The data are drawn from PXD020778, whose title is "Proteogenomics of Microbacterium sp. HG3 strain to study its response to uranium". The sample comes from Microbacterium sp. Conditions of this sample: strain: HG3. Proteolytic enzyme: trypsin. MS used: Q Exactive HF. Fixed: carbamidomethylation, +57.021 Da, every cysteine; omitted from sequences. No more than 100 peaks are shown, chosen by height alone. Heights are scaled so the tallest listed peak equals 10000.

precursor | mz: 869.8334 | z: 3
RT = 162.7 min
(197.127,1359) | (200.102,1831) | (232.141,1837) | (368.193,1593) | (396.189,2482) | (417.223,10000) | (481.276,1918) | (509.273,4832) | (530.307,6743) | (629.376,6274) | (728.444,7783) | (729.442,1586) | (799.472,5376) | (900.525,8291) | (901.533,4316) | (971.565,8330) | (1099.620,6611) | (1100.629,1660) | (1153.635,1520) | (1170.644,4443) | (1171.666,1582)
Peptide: GLANGILTADLALTLAQATAVVLGQGR
Conf.: strong, 90%
PTMs: none
Molecular formula: C114H199N33O36
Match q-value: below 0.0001
Precursor neutral mass: 2606.478 Da
Residues whose order the peaks leave open: G1-L15, G24-Q25, G26-R27
Annotated peaks:
232.141: y2 +GR
417.223: y4 +GQ
530.307: y5 +L
629.376: y6 +V
728.444: y7 +V
799.472: y8 +A
900.525: y9 +T
971.565: y10 +A
1099.620: y11 +Q
1170.644: y12 +A
1153.635: y12-17
396.189: b5-17
509.273: b6-17
200.102: internal AQ
729.442: y7 iso1
901.533: y9 iso1
1100.629: y11 iso1